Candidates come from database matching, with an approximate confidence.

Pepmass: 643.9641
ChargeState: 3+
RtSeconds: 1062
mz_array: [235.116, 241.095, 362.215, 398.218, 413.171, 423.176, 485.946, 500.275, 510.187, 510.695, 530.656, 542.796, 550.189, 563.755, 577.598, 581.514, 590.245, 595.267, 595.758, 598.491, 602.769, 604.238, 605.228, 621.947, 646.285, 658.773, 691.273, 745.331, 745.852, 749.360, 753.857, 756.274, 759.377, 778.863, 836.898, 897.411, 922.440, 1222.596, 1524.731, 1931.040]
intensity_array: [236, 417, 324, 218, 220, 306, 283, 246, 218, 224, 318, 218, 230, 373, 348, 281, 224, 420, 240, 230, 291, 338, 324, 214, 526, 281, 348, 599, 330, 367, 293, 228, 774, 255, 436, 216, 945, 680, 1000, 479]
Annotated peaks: 241.095 (b3-H2O); 398.218 (y3); 691.273 (b7-NH3); 753.857 (y13-H2O 2+); 759.377 (y6); 922.440 (y7); 1222.596 (y10); 1524.731 (y13)
Assignment: NGSFSNTATQYDFVNHK
Certainty: 90%
Modifications: none
Calculated mass: 1928.8653 Da
Precursor error: +2.7 ppm
Intensity explained: 32%
Neutral mass: 1928.870 Da
Order taken from the database: N1-F4, S5-T7, A8-Q10, D12-V14, N15-K17

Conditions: Digestion of the proteins employed trypsin. The mass spectrometer used for acquisition was timsTOF Pro.